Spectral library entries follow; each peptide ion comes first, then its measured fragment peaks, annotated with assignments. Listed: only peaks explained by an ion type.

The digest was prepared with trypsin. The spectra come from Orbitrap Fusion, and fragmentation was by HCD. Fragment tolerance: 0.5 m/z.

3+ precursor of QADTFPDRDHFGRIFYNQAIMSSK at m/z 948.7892
129.14,26% "y1-H2O"
136.17,9% "immonium Y"
147.03,22% "y1"
216.16,8% "y2-H2O"
234.20,14% "y2"
315.21,10% "b3"
321.15,30% "y3"
452.27,31% "y4"
565.24,12% "y5"
694.48,12% "b12 2+ or b17 3+"
760.87,17% "b19 3+"
844.31,43% "y21 3+"
899.83,17% "y15 2+"
942.93,100% "p-H2O 3+"
1035.70,18% "y17 2+"
1041.36,15% "y9"
1046.43,20% "b9"
1140.61,39% "b19 2+"
1196.89,21% "b20 2+"
1262.77,25% "b21 2+"
1297.25,14% "b22-H2O 2+"
1306.35,11% "b22 2+"
1349.77,17% "b23 2+ or y23-H2O 2+"
1358.73,10% "y23 2+"
Reliability: 0.99